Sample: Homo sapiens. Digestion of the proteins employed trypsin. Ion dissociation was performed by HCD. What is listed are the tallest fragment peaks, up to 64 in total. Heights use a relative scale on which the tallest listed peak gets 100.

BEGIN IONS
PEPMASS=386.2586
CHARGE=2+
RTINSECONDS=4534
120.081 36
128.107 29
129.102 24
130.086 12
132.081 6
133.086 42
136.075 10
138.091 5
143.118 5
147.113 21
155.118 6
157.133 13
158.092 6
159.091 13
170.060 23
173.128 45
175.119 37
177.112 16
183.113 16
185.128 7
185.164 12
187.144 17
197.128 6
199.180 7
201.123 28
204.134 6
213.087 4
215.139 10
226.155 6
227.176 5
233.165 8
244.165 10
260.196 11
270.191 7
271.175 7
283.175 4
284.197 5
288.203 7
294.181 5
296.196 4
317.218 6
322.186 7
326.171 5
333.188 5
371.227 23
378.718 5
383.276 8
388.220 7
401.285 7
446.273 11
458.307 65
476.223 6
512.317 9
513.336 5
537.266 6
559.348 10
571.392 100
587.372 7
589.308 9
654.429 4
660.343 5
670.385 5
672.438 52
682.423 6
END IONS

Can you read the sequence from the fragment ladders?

The 2+ precursor at m/z 386.2586 corresponds to a neutral mass of 770.503 Da.

y ladder from the C-terminus, baseline water + proton = 19.018:
y1 175.119: +156.101 = R
y2 288.203: +113.084 = L/I
y3 401.285: +113.082 = L/I
y4 458.307: +57.022 = G
y5 571.392: +113.085 = L/I
y6 672.438: +101.046 = T
Going from the last y ion to the whole peptide (MH+): 99.07 = V

Take a proton (1.007) as the start and read the b series from the N-terminus:
b2 201.123: +200.116 = tentatively L/I + S, or T + V, order unknown
b4 371.227: +170.104 = tentatively A + V, or G + L/I, order unknown
Whole peptide (MH+, less water) minus the last b ion: 382.27 = residues left unassigned

Peptide: VTLGLIR | calculated mass: 770.501 Da. Telling L from I takes more than these masses.

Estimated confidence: near certain, 99%
Fragment matches: {"175.119": "y1+", "288.203": "y2+", "401.285": "y3+", "458.307": "y4+", "571.392": "y5+", "672.438": "y6+", "201.123": "b2+", "371.227": "b4+", "158.092": "y1-NH3+", "270.191": "y2-H2O+", "271.175": "y2-NH3+", "383.276": "y3-H2O+", "654.429": "y6-H2O+", "183.113": "b2-H2O+", "296.196": "b3-H2O+", "173.128": "a2+", "187.144": "int TL-CO", "197.128": "int TL-H2O", "199.180": "int LI-CO", "215.139": "int TL", "227.176": "int LI", "284.197": "int LGL"}